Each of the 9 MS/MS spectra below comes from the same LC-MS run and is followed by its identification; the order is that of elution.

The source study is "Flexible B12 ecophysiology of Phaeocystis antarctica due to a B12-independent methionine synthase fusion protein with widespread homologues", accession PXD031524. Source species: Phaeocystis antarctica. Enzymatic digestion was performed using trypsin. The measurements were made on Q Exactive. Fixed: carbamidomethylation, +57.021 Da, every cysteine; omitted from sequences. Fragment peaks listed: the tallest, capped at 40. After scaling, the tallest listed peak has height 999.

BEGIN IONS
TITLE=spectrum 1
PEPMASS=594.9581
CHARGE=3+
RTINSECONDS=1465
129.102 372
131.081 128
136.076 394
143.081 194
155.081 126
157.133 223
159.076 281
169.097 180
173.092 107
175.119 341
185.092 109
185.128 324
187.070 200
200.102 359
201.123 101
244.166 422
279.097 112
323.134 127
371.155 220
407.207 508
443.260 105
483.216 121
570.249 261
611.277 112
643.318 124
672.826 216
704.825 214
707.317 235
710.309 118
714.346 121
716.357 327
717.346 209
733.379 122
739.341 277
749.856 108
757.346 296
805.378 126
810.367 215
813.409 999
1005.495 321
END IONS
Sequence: EGATAAGAAGAAAPSADAQPK
Reliability: very likely
Mass error: -1.1 ppm; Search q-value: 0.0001; Protein: non-specific serine/threonine protein kinase (PANT1444_LOCUS16849, A0A7S0F5I5)
Fragment annotation: 244.17 y2; 443.26 y4; 716.36 y7; 813.41 y8; 407.21 y8^2; 187.07 b2; 757.35 b10; 129.10 y1-H2O; 483.22 b6-H2O; 611.28 b8-H2O; 739.34 b10-H2O; 810.37 b11-H2O; 159.08 a2; 143.08 internal AA; 155.08 internal AT-H2O; 169.10 internal AP; 173.09 internal AT; 185.09 internal PS; 200.10 internal AQ; 371.16 internal PSAD; 570.25 internal PSADAQ

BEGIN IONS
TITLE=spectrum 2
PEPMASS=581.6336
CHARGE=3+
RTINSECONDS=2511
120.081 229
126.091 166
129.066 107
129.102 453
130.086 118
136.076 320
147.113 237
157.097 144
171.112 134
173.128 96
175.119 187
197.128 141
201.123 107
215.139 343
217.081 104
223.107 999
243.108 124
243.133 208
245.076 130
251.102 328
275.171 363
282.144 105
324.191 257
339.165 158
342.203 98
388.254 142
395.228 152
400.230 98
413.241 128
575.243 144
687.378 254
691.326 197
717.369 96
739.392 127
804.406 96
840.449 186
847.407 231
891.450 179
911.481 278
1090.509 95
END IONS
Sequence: ELVAIQGGQCGNQIGAK
Reliability: near certain
Mass error: +0.5 ppm; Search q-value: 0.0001; Protein: Tubulin beta chain (PANT1444_LOCUS3371, A0A7S0E3J5)
Fragment annotation: 147.11 y1; 275.17 y3; 388.25 y4; 687.38 y7; 847.41 y8; 243.13 b2; 342.20 b3; 413.24 b4; 129.10 y1-H2O; 130.09 y1-NH3; 201.12 y2-NH3; 324.19 b3-H2O; 395.23 b4-H2O; 215.14 a2; 243.11 internal QGG

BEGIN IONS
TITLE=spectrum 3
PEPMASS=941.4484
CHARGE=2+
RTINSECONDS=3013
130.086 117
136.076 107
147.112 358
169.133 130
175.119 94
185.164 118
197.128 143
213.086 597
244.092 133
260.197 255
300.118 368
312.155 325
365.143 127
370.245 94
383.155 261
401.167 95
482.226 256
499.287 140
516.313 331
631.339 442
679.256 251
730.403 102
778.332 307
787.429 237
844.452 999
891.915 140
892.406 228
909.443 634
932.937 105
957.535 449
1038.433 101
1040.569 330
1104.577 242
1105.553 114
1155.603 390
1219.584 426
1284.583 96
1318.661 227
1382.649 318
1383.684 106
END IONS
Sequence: VPDSTYDM[Oxidation]IGGVDQQIK
Reliability: near certain
Mass error: -0.2 ppm; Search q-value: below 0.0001; Protein: Proteasomal ATPase OB C-terminal domain-containing protein (PANT1444_LOCUS8062, A0A7S0HI77)
Fragment annotation: 147.11 y1; 260.20 y2; 516.31 y4; 631.34 y5; 730.40 y6; 787.43 y7; 844.45 y8; 957.54 y9; 1104.58 y10; 1219.58 y11; 1382.65 y12; 891.92 y16^2; 197.13 b2; 312.16 b3; 778.33 b7; 1038.43 b9; 130.09 y1-NH3; 370.25 y3-H2O; 499.29 y4-NH3; 1040.57 y10-CH4SO; 1155.60 y11-CH4SO; 1318.66 y12-CH4SO; 482.23 b5-H2O; 169.13 a2; 909.44 p-CH4SO^2; 932.94 p-NH3^2; 213.09 internal PD; 244.09 internal DQ; 300.12 internal PDS; 401.17 internal PDST; 679.26 internal PDSTYD; 136.08 immonium Y

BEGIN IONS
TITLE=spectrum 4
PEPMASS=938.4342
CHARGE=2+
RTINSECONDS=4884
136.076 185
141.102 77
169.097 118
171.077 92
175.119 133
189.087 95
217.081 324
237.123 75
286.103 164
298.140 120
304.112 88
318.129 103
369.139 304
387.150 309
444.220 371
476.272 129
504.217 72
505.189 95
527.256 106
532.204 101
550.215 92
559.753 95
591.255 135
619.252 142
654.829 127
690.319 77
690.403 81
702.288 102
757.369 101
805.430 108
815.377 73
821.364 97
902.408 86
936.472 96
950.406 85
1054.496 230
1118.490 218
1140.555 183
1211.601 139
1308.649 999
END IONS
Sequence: TDSTYPAGFMDTISIEK
Reliability: near certain
Mass error: -3.7 ppm; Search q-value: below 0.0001; Protein: 40S ribosomal protein S4 (PANT1444_LOCUS15742, A0A7S0F2Y9)
Fragment annotation: 476.27 y4; 690.40 y6; 805.43 y7; 936.47 y8; 1140.56 y10; 1211.60 y11; 1308.65 y12; 654.83 y12^2; 217.08 b2; 304.11 b3; 286.10 b3-H2O; 387.15 b4-H2O; 550.22 b5-H2O; 189.09 a2; 141.10 internal PA-CO; 169.10 internal PA; 619.25 internal PAGFMD; 136.08 immonium Y

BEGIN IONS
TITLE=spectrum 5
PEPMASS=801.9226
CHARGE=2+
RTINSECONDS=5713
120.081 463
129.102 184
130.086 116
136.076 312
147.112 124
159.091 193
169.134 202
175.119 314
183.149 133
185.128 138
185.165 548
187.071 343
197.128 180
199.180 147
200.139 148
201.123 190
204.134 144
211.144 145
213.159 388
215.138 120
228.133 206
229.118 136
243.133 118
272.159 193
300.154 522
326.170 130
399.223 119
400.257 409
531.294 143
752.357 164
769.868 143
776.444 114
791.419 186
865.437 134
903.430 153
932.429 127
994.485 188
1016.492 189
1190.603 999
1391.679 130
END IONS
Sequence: GEIIPVEISVFEDR
Reliability: near certain
Mass error: +0.3 ppm; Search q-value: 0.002; Protein: 50S ribosomal protein L11, chloroplastic (PANT1444_LOCUS13919, A0A7S0EY00)
Fragment annotation: 175.12 y1; 752.36 y6; 865.44 y7; 994.49 y8; 1190.60 y10; 187.07 b2; 300.15 b3; 272.16 a3; 326.17 internal PVE; 120.08 immonium F

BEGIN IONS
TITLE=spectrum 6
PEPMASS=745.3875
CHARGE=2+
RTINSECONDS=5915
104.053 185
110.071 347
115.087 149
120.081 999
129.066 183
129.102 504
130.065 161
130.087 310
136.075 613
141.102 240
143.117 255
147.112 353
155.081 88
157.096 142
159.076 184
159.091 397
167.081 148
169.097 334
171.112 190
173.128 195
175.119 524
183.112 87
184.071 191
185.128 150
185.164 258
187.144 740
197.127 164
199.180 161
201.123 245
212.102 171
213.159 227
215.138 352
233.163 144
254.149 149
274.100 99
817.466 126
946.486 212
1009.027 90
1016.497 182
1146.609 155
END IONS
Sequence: AGNTSLEEVVMALR
Reliability: very likely
Mass error: -0.1 ppm; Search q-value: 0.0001
Fragment annotation: 175.12 y1; 817.47 y7; 946.49 y8; 1146.61 y10; 129.07 b2; 104.05 immonium M

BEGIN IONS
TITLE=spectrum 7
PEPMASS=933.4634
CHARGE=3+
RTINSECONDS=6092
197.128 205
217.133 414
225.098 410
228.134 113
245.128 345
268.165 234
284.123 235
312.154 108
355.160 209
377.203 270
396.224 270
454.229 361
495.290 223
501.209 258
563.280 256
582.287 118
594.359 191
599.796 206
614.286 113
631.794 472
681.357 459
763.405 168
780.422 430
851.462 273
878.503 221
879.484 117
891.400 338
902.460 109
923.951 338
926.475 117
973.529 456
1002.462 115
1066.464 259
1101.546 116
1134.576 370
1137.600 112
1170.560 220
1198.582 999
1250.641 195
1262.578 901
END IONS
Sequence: ADPAVQVVAVNDPFIPVDYM[Oxidation]AYM[Oxidation]LK
Reliability: very likely
Mass error: -0.8 ppm; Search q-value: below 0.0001; Protein: Glyceraldehyde-3-phosphate dehydrogenase (PANT1444_LOCUS2241, A0A7S0E1T7)
Fragment annotation: 1066.46 y8; 1262.58 y10; 631.79 y10^2; 284.12 b3; 355.16 b4; 454.23 b5; 582.29 b6; 681.36 b7; 780.42 b8; 851.46 b9; 1002.46 y8-CH4SO; 1198.58 y10-CH4SO; 599.80 y10-CH4SO^2; 763.41 b8-NH3; 268.17 internal PAV; 312.15 internal PVD; 396.22 internal PAVQ; 495.29 internal PAVQV; 594.36 internal PAVQVV

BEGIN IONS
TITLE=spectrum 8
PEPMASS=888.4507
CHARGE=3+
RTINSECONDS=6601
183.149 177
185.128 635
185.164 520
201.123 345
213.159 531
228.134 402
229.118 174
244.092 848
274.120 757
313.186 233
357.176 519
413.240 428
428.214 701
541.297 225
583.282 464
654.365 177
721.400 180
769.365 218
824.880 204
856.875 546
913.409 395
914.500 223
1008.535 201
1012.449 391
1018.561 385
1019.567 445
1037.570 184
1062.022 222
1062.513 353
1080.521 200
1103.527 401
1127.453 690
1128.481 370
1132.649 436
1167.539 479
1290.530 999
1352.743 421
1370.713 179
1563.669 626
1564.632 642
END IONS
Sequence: ALQDIIAILGMDELSEDDKM[Oxidation]TVAR
Reliability: very likely
Mass error: +4.1 ppm; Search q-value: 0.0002; Protein: ATP synthase subunit beta (PANT1444_LOCUS20575, A0A7S0I4T9)
Fragment annotation: 721.40 y6; 856.88 y15^2; 913.41 y16^2; 1062.02 y19^2; 185.13 b2; 313.19 b3; 428.21 b4; 541.30 b5; 1103.53 y10-CH4SO; 824.88 y15-CH4SO^2; 357.18 internal LQD; 413.24 internal DIIA

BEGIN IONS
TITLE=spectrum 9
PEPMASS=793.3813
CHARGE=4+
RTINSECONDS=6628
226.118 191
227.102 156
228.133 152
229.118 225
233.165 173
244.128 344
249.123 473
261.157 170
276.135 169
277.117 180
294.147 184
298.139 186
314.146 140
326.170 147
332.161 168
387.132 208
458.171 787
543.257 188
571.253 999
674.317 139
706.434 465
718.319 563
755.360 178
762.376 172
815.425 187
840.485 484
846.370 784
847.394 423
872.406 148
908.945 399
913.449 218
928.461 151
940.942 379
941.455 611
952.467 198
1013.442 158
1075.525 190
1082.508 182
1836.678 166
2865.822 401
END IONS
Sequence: CPEALFQPSFLGMEAAGIHELTYNSIM[Oxidation]K
Reliability: very likely
Mass error: +1.2 ppm; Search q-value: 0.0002; Protein: Actin (PANT1444_LOCUS18605, A0A6T7U5C1)
Fragment annotation: 294.15 y2; 872.41 y7; 940.94 y17^2; 387.13 b3; 458.17 b4; 571.25 b5; 718.32 b6; 846.37 b7; 276.14 y2-H2O; 277.12 y2-NH3; 908.95 y17-CH4SO^2; 1013.44 b9-NH3; 543.26 a5; 298.14 internal PEA; 314.15 internal PSF-H2O; 332.16 internal PSF